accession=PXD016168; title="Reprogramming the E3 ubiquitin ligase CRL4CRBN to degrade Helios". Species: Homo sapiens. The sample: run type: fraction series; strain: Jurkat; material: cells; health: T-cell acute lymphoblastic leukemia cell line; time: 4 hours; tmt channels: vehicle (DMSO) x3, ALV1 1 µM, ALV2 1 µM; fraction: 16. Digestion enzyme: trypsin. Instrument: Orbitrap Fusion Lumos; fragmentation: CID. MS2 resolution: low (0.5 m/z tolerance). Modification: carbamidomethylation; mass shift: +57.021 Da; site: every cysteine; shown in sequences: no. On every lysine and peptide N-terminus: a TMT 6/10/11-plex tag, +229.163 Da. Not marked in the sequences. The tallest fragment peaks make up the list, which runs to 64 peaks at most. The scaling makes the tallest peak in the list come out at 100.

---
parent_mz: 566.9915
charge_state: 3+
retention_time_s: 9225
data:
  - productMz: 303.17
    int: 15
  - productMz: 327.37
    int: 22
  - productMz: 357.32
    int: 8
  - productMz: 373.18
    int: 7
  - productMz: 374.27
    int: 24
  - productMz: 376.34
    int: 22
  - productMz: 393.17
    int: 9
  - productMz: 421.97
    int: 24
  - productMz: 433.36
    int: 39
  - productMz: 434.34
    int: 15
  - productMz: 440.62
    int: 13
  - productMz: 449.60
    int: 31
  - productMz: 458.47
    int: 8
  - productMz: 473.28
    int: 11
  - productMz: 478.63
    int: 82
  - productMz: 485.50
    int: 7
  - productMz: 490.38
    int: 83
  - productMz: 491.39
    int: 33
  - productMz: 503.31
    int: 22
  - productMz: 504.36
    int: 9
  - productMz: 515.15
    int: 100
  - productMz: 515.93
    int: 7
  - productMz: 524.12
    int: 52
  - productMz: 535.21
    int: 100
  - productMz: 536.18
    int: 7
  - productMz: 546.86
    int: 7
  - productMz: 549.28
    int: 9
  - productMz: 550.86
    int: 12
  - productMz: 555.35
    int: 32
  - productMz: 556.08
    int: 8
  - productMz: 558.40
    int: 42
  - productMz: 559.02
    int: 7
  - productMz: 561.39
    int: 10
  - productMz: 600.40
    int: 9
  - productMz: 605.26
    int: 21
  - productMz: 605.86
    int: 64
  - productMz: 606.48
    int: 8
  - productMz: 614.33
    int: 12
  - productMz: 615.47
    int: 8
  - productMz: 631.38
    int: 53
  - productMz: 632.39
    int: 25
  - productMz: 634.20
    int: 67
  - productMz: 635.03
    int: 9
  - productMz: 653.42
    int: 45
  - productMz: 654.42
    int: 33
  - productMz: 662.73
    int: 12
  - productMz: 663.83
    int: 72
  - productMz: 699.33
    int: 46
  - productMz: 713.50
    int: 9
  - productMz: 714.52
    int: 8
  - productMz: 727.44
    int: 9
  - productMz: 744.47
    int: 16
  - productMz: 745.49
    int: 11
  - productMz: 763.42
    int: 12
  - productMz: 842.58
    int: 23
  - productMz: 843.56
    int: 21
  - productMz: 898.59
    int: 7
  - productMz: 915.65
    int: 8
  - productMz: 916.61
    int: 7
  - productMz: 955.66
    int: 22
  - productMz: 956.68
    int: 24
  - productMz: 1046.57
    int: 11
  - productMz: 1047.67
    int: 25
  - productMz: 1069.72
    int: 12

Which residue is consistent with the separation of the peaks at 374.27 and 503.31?
Here the gap is 129.04, a match for glutamate (E) with its residue mass of 129.04.

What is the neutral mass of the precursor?
1697.953 Da, calculated as (m/z − 1.00728) × 3.

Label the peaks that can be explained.
303.17: y2 +QR, 374.27: y3 +A, 503.31: y4 +E, 631.38: y5 +Q, 744.47: y6 +L, 373.18: y6++, 600.40: b3 +LQE, 713.50: b4 +L, 842.58: b5 +E, 955.66: b6 +L, 478.63: b6++, 535.21: b7++ +L, 663.83: b9++ +QE, 699.33: b10++ +A, 763.42: b11++ +Q, 614.33: y5-NH3, 561.39: precursor-H2O+++, 504.36: y4 isotope, 632.39: y5 isotope

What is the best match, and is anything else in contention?
LQELELLQEAQR (confident, 99%)

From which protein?
Differentially expressed in FDCP 6 homolog (DEF6, Q9H4E7), residues 361 to 372.

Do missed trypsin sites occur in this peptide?
Missed sites: 0.

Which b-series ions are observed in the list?
b3, b4, b5, b6, b7, b9, b10 and b11.